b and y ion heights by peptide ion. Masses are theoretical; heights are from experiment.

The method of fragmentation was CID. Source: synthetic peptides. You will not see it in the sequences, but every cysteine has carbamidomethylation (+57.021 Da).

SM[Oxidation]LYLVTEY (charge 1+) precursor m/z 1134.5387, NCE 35
(348.1588, 2) <b3> | (412.1714, 1) <y3> | (511.2221, 5) <b4> | (624.3062, 22) <b5> | (723.3746, 75) <b6> | (787.3873, 4) <y6> | (824.4222, 24) <b7> | (900.4713, 3) <y7> | (953.4648, 100) <b8>

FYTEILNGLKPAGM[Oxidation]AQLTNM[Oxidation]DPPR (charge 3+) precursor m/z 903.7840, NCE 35
(311.1390, 2) <b2> | (369.2245, 53) <y3> | (373.1685, 2) <y6²⁺> | (412.1867, 3) <b3> | (423.6924, 1) <y7²⁺> | (480.2344, 1) <y8²⁺> | (484.2514, 4) <y4> | (541.2293, 4) <b4> | (544.2637, 3) <y9²⁺> | (579.7822, 2) <y10²⁺>
(590.3240, 1) <b10²⁺> | (631.2868, 6) <y5> | (638.8505, 3) <b11²⁺> | (653.2999, 2) <y11²⁺> | (654.3134, 12) <b5> | (674.3690, 2) <b12²⁺> | (681.8107, 4) <y12²⁺> | (702.8797, 3) <b13²⁺> | (717.3292, 2) <y13²⁺> | (745.3298, 19) <y6>
(765.8556, 100) <y14²⁺> | (767.3974, 41) <b6> | (776.3974, 4) <b14²⁺> | (811.9160, 6) <b15²⁺> | (829.9031, 61) <y15²⁺> | (846.3774, 47) <y7> | (875.9453, 27) <b16²⁺> | (881.4404, 11) <b7> | (886.4451, 32) <y16²⁺> | (914.9559, 7) <y17²⁺>
(932.4873, 14) <b17²⁺> | (938.4618, 6) <b8> | (959.4615, 27) <y8> | (971.9773, 61) <y18²⁺> | (983.0112, 7) <b18²⁺> | (1028.5193, 56) <y19²⁺> | (1040.0326, 3) <b19²⁺> | (1051.5459, 28) <b9> | (1085.0614, 21) <y20²⁺> | (1087.5200, 11) <y9>
(1113.5503, 11) <b20²⁺> | (1149.5826, 5) <y21²⁺> | (1158.5571, 8) <y10> | (1171.0637, 42) <b21²⁺> | (1179.6409, 25) <b10> | (1200.1066, 24) <y22²⁺> | (1219.5902, 4) <b22²⁺> | (1268.1166, 1) <b23²⁺> | (1281.6382, 2) <y23²⁺> | (1305.5925, 1) <y11>
(1347.7307, 5) <b12> | (1362.6140, 2) <y12> | (1404.7522, 2) <b13> | (1530.7040, 3) <y14> | (1551.7876, 2) <b14> | (1622.8247, 2) <b15> | (1750.8833, 1) <b16>

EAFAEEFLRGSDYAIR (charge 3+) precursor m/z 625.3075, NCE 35
(201.0870, 5) <b2> | (261.6554, 1) <y4²⁺> | (288.2030, 3) <y2> | (348.1554, 8) <b3> | (359.2401, 7) <y3> | (362.6848, 3) <y6²⁺> | (391.1956, 2) <y7²⁺> | (419.1925, 1) <b4> | (522.3035, 17) <y4> | (525.7881, 21) <y9²⁺>
(547.2693, 9) <b9²⁺> | (548.2351, 1) <b5> | (599.3224, 39) <y10²⁺> | (637.3304, 20) <y5> | (663.8437, 97) <y11²⁺> | (676.8095, 3) <b12²⁺> | (677.2777, 2) <b6> | (724.3624, 6) <y6> | (728.3650, 100) <y12²⁺> | (763.8835, 51) <y13²⁺>
(781.3839, 36) <y7> | (837.4177, 37) <y14²⁺> | (872.9363, 1) <y15²⁺>

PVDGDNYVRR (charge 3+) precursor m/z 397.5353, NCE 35
(175.1190, 1) <y1> | (197.1284, 6) <b2> | (312.1554, 2) <b3> | (354.2010, 29) <y5²⁺> | (440.2252, 26) <y7²⁺> | (484.2038, 4) <b5> | (497.7387, 100) <y8²⁺> | (547.2729, 42) <y9²⁺>